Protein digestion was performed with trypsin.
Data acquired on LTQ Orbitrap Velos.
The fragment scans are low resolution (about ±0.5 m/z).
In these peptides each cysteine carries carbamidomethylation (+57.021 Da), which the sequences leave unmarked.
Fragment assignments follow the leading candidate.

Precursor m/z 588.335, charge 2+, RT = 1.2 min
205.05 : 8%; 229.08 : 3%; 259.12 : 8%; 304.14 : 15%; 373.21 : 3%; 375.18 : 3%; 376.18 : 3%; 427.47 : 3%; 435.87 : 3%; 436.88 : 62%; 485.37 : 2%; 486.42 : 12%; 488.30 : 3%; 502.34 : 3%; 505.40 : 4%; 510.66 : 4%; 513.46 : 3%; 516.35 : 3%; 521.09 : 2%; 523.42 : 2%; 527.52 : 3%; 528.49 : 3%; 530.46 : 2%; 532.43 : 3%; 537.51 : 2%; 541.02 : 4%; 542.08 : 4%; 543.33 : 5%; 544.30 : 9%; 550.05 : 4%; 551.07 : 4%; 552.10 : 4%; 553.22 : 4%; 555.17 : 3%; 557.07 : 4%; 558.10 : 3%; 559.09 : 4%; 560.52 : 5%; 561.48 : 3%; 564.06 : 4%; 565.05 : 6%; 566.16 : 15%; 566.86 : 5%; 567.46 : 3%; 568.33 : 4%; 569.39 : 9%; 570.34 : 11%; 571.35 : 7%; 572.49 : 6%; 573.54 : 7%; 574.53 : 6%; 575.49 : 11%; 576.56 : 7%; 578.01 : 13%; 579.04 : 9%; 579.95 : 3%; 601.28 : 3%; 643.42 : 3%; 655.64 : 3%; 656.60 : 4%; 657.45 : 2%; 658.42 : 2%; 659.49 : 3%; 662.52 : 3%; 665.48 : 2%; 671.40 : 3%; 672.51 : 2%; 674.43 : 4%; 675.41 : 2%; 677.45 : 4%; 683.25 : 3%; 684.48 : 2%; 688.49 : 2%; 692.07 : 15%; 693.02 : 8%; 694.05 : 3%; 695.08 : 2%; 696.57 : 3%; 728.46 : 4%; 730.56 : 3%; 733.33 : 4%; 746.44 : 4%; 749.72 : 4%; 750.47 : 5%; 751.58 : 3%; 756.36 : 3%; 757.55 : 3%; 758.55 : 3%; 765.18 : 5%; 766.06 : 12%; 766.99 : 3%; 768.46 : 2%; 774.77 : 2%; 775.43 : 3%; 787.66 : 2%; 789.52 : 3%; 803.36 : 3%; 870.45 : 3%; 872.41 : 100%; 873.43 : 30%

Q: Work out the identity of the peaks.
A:
m/z 205.05: b2
m/z 304.14: b3
m/z 436.88: y8^2+
m/z 486.42: y9^2+
m/z 488.30: y4
m/z 575.49: y5
m/z 601.28: b6
m/z 674.43: y6
m/z 803.36: b8
m/z 872.41: y8
m/z 873.43: y8 isotope

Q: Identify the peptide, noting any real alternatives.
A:
  FGVPTVSDIIK [high, 99%]

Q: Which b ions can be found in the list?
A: b2, b3, b6 and b8.

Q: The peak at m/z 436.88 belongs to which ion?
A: The signal at m/z 436.88 corresponds to y8^2+, namely the last 8 residues (PTVSDIIK), charge 2+.

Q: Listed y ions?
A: y4, y5, y6, y8 and y9.

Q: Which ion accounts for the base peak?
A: m/z 872.41 represents y8, namely the last 8 residues (PTVSDIIK), charge 1+.